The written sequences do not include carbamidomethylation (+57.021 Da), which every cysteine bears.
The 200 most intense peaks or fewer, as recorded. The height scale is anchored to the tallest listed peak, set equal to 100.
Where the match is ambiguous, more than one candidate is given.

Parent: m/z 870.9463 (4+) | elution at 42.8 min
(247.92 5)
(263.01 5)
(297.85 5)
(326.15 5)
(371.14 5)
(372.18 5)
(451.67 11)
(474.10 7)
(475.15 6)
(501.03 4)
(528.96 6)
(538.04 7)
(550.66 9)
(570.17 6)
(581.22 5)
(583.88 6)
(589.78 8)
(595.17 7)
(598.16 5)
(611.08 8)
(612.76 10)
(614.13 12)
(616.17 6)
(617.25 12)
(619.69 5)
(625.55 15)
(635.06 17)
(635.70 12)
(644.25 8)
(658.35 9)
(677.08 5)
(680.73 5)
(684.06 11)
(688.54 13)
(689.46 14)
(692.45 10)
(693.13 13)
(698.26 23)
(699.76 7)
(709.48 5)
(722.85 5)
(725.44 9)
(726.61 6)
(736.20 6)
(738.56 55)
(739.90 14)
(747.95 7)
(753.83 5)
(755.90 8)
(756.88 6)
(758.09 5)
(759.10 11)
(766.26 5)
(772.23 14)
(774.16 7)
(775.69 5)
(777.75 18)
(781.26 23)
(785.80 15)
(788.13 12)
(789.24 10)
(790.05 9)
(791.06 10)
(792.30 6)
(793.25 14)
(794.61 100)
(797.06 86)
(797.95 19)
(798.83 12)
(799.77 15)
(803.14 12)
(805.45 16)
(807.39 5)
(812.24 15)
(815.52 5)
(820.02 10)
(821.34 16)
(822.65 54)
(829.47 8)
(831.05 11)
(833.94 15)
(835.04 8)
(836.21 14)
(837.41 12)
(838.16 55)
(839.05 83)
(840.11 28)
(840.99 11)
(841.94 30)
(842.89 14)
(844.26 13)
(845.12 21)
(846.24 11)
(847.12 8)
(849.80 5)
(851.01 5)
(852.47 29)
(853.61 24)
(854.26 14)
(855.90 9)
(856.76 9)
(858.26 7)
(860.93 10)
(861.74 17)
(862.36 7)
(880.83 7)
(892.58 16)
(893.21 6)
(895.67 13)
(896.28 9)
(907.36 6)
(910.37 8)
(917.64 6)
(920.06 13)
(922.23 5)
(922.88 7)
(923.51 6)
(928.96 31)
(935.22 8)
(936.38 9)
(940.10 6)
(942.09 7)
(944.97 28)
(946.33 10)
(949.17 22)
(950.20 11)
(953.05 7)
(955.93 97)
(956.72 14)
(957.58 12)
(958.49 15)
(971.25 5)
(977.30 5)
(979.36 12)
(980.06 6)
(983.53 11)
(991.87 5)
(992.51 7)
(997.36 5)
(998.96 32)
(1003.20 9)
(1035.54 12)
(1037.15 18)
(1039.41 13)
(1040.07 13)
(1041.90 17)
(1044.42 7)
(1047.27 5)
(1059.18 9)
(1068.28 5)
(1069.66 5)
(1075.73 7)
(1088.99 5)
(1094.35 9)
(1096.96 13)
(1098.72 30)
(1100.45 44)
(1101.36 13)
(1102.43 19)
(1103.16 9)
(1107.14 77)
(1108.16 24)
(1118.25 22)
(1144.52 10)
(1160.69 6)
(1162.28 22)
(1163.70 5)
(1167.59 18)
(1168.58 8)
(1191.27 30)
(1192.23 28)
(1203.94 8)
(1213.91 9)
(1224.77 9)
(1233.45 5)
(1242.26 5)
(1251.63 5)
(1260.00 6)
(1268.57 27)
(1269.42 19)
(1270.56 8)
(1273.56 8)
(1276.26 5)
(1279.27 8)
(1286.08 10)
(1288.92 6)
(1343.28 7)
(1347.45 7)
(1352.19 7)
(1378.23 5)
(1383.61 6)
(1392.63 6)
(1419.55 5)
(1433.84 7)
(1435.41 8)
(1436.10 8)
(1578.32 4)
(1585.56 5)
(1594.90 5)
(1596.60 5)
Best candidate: KTEEKPEEEPAPEEHKPQSLQELVSHTVVR
Estimated confidence: confident
Modifications: none
Theoretical neutral mass: 3479.7532 Da
Error: +0.8 ppm
Intensity explained: 27%
Cleavages seen: 13 of 29
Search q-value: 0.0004
Fragment annotation:
474.10: y4
550.66: b9++
598.16: b5-H2O
611.08: y5
616.17: b5
698.26: y6
738.56: y19+++
794.61: y21+++
797.06: y14++ or y7
812.24: b14++
860.93: y15++
910.37: y8
944.97: b16++
955.93: y25+++
971.25: b8
1039.41: y9
1100.45: b9
1101.36: b9 M+1
1107.14: y19++
1167.59: y10
1168.58: y10 M+1
1191.27: y21++
1268.57: b11
1269.42: b11 M+1
1286.08: b22++

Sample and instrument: The digestion used trypsin. How were the ions fragmented? By CID. MS2 resolution: low (0.5 m/z tolerance).